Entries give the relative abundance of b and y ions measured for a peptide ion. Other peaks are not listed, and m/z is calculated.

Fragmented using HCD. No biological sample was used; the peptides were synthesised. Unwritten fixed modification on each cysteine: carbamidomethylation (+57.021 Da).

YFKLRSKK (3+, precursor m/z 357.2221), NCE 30
```text
147.113 ... 25 <y1>
316.216 ... 11 <y5^2>
362.240 ... 6 <y3>
380.264 ... 69 <y6^2>
453.798 ... 100 <y7^2>
518.341 ... 8 <y4>
631.425 ... 69 <y5>
759.520 ... 11 <y6>
```

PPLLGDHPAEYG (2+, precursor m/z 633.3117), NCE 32
```text
195.113 ... 4 <b2>
239.103 ... 16 <y2>
308.197 ... 7 <b3>
365.698 ... 17 <b7^2>
368.145 ... 3 <y3>
414.224 ... 11 <b8^2>
421.281 ... 6 <b4>
439.182 ... 1 <y4>
449.743 ... 45 <b9^2>
478.302 ... 3 <b5>
514.264 ... 100 <b10^2>
536.235 ... 23 <y5>
584.785 ... 11 <y11^2>
593.329 ... 14 <b6>
595.796 ... 13 <b11^2>
673.294 ... 2 <y6>
730.388 ... 58 <b7>
845.342 ... 6 <y8>
898.478 ... 5 <b9>
958.427 ... 9 <y9>
1027.521 ... 7 <b10>
1071.510 ... 5 <y10>
1168.563 ... 11 <y11>
```

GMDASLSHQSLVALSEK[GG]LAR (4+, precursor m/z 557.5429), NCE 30
```text
175.119 ... 16 <y1>
189.069 ... 33 <b2>
246.156 ... 16 <y2>
301.193 ... 2 <y4^2>
304.096 ... 20 <b3>
359.240 ... 20 <y3>
365.714 ... 3 <y5^2>
375.133 ... 4 <b4>
409.230 ... 24 <y6^2>
465.772 ... 20 <y7^2>
501.291 ... 12 <y8^2>
550.825 ... 5 <y9^2>
551.641 ... 7 <y14^3>
589.336 ... 2 <y15^3>
601.378 ... 28 <y4>
618.346 ... 11 <y16^3>
642.025 ... 10 <y17^3>
680.367 ... 23 <y18^3>
714.912 ... 3 <y12^2>
730.421 ... 31 <y5>
783.442 ... 6 <y13^2>
817.453 ... 100 <y6>
826.958 ... 9 <y14^2>
883.500 ... 3 <y15^2>
927.016 ... 5 <y16^2>
930.537 ... 32 <y7>
1001.574 ... 40 <y8>
1100.642 ... 8 <y9>
1127.515 ... 2 <b11>
```

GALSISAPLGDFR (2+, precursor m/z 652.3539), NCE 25
```text
242.150 ... 12 <b3>
322.187 ... 11 <y2>
329.182 ... 21 <b4>
352.690 ... 2 <y6^2>
442.266 ... 7 <b5>
488.267 ... 2 <y9^2>
494.236 ... 4 <y4>
529.298 ... 3 <b6>
531.783 ... 2 <y10^2>
588.325 ... 3 <y11^2>
600.335 ... 5 <b7>
607.320 ... 1 <y5>
704.373 ... 75 <y6>
775.410 ... 28 <y7>
862.442 ... 100 <y8>
975.526 ... 18 <y9>
1062.558 ... 19 <y10>
```

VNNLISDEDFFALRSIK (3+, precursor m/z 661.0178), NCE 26
```text
147.113 ... 2 <y1>
214.119 ... 26 <b2>
328.162 ... 21 <b3>
347.229 ... 1 <y3>
441.246 ... 12 <b4>
491.298 ... 3 <y8^2>
503.330 ... 2 <y4>
548.811 ... 2 <y9^2>
554.330 ... 2 <b5>
613.332 ... 6 <y10^2>
616.414 ... 1 <y5>
670.846 ... 7 <y11^2>
687.451 ... 2 <y6>
714.362 ... 77 <y12^2>
770.904 ... 100 <y13^2>
827.446 ... 27 <y14^2>
834.520 ... 2 <y7>
884.467 ... 53 <y15^2>
941.489 ... 21 <y16^2>
981.588 ... 3 <y8>
1427.717 ... 2 <y12>
```

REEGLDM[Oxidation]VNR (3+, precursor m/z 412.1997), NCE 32
```text
175.119 ... 20 <y1>
268.136 ... 2 <y4^2>
286.151 ... 8 <b2>
289.162 ... 42 <y2>
325.650 ... 2 <y5^2>
388.230 ... 52 <y3>
410.703 ... 2 <y7^2>
415.194 ... 22 <b3>
472.215 ... 100 <b4>
535.266 ... 12 <y4>
585.299 ... 31 <b5>
650.293 ... 16 <y5>
700.326 ... 53 <b6>
847.361 ... 4 <b7>
```

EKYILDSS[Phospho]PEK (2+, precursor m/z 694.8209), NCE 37
```text
147.113 ... 37 <y1>
258.145 ... 45 <b2>
276.155 ... 9 <y2>
373.208 ... 100 <y3>
421.208 ... 84 <b3>
534.292 ... 12 <b4>
540.207 ... 5 <y4>
742.266 ... 16 <y6>
855.350 ... 32 <y7>
968.434 ... 22 <y8>
1131.497 ... 19 <y9>
```

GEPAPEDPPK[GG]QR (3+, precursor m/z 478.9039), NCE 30
```text
175.119 ... 3 <y1>
187.071 ... 23 <b2>
284.124 ... 2 <b3>
303.178 ... 6 <y2>
321.688 ... 10 <y4^2>
355.161 ... 1 <b4>
370.214 ... 100 <y5^2>
427.728 ... 2 <y6^2>
540.775 ... 77 <y8^2>
545.315 ... 9 <y3>
576.294 ... 8 <y9^2>
624.820 ... 8 <y10^2>
642.368 ... 30 <y4>
739.421 ... 70 <y5>
854.448 ... 11 <y6>
983.490 ... 4 <y7>
1080.543 ... 8 <y8>
```

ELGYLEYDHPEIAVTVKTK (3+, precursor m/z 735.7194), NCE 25
```text
147.113 ... 2 <y1>
243.134 ... 17 <b2>
248.160 ... 4 <y2>
300.155 ... 5 <b3>
376.255 ... 3 <y3>
463.219 ... 5 <b4>
475.324 ... 2 <y4>
543.332 ... 4 <y10^2>
576.303 ... 1 <b5>
576.372 ... 6 <y5>
611.861 ... 9 <y11^2>
669.375 ... 9 <y12^2>
675.440 ... 4 <y6>
746.477 ... 3 <y7>
750.906 ... 39 <y13^2>
815.428 ... 81 <y14^2>
859.561 ... 2 <y8>
868.409 ... 2 <b7>
871.970 ... 100 <y15^2>
953.501 ... 12 <y16^2>
982.012 ... 72 <y17^2>
1030.023 ... 1 <b18^2>
1038.554 ... 2 <y18^2>
1085.656 ... 14 <y10>
1222.715 ... 2 <y11>
```